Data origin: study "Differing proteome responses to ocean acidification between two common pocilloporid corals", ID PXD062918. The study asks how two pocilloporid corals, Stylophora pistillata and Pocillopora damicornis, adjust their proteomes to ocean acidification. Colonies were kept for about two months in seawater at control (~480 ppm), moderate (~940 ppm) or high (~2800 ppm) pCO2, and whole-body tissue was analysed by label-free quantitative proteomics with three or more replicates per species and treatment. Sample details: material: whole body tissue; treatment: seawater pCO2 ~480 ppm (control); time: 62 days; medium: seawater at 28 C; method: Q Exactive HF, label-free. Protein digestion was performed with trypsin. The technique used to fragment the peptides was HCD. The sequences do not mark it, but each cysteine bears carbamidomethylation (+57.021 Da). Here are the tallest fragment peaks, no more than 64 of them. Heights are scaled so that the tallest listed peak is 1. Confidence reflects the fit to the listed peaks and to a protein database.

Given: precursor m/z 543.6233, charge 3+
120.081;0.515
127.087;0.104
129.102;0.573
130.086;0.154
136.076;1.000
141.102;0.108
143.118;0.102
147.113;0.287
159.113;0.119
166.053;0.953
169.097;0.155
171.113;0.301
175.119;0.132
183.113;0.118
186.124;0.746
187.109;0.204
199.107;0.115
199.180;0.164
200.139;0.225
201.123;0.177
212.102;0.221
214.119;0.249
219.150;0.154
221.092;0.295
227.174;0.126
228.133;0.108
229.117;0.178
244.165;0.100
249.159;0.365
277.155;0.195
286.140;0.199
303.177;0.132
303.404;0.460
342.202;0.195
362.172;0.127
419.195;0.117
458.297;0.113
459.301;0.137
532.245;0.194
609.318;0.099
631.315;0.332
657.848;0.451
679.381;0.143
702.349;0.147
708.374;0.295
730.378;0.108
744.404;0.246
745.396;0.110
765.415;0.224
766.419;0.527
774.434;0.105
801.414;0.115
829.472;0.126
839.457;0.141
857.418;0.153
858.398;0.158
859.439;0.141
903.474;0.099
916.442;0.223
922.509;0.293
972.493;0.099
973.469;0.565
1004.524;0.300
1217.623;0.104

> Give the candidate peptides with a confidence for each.
NVTPNVTEEQLKEK
Estimated confidence: 99%
Other candidates: none

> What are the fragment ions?
y1-H2O = 129.10, y1-NH3 = 130.09, y1 = 147.11, a2 = 186.12, b2 = 214.12, y10++ = 609.32, y11++ = 657.85, y12++ = 708.37, y6 = 774.43, y7 = 903.47, y8 = 1004.52, y10 = 1217.62

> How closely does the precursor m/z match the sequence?
Calc. m/z 543.6212, error +3.9 ppm.

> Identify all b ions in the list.
b2.

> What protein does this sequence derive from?
Heterogeneous nuclear ribonucleoprotein Q (Syncrip, A0A2B4T1E5), residues 336 to 349.

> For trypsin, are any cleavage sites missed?
The peptide has 1, after K12.